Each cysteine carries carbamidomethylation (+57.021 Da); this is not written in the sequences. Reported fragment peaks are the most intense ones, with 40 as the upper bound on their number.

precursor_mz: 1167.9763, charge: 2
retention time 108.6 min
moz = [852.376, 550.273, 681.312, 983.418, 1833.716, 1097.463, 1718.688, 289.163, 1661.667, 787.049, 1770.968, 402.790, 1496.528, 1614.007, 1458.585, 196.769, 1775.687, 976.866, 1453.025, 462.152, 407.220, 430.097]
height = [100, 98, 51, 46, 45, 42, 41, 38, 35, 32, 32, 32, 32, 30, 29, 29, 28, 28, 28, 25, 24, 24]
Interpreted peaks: y9 at 852.376; y6 at 550.273; y7 at 681.312; y10 at 983.418; y11 at 1097.463; y18 at 1718.688; y3 at 289.163; y17 at 1661.667; y19 at 1775.687
Ranked matches:
  LGGGMSGGGGFGGMDNMGNMGGFGGR (confidence 0.90)
Elemental formula: C93H143N31O32S4
Monoisotopic mass: 2333.9398 Da
Mass error: -0.8 ppm
Share of listed intensity explained: 55%
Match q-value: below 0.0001
Organism: Dicentrarchus labrax
Precursor neutral mass: 2333.938 Da

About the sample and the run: The sample originates from Dicentrarchus labrax. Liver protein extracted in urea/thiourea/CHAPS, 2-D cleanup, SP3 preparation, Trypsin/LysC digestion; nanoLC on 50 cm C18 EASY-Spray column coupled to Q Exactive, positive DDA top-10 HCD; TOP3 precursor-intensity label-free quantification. Sample conditions: material: liver; time: 85 days of feeding. Protease for the digest: trypsin. Spectra were acquired on Q Exactive.